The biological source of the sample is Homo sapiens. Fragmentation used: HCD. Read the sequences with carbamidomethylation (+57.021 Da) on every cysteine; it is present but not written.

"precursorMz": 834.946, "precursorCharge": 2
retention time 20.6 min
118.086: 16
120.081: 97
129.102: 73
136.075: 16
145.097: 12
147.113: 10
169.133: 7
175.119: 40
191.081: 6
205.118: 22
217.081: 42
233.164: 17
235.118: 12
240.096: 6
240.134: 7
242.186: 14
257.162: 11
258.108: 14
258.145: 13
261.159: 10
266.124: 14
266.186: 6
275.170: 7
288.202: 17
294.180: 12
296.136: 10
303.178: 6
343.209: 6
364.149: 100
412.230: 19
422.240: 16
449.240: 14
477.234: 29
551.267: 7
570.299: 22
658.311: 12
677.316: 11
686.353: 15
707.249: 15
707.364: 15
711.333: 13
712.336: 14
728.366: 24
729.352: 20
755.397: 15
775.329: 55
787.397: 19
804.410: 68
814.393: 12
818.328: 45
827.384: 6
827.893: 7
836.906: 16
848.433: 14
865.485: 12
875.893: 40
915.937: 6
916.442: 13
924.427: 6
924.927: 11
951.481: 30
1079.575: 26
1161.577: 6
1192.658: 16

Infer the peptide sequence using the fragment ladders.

The precursor at m/z 834.946 with charge 2+ has a neutral mass of 1667.877 Da.

y series, read from the C-terminus, beginning at water plus a proton (19.018):
y1 147.113: +128.095 = K
y2 275.170: +128.057 = Q
y3 412.230: +137.060 = H
y5 570.299: +158.069 = a gap that could be A + S, or G + T
y6 707.364: +137.065 = H
y7 804.410: +97.046 = P
y8 951.481: +147.071 = F
y9 1079.575: +128.094 = K
y10 1192.658: +113.083 = L/I
Interval from the last y ion to the full peptide (MH+): 476.23 = an open gap

Starting from a proton (1.007), the b series reads from the N-terminus:
b2 217.081: +216.074 = a gap that could be D + T, or E + S
b3 364.149: +147.068 = F
b4 477.234: +113.085 = L/I
b(n) 865.485: +388.251 = an open gap

Together the steps give <gap 216.074>FLLKFPH<gap 158.069>HQK, with each open stretch written as its mass. L = Leu or Ile.

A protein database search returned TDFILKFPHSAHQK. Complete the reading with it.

216.074 Da is TD, whose residues add up to 216.075.
158.069 Da is SA, whose residues add up to 158.069.
Peptide mass: 1667.878 Da (calculated).

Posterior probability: 0.99
Fragment annotation:
  147.113 y1
  275.170 y2
  412.230 y3
  570.299 y5
  707.364 y6
  804.410 y7
  951.481 y8
  1079.575 y9
  1192.658 y10
  217.081 b2
  364.149 b3
  477.234 b4
  865.485 b7
  129.102 y1-H2O
  257.162 y2-H2O
  258.145 y2-NH3
  449.240 a4
  233.164 internal FI-CO
  235.118 internal PH
  242.186 internal LK
  261.159 internal FI
  266.124 internal HQ
  296.136 internal HSA
  120.081 imm(F)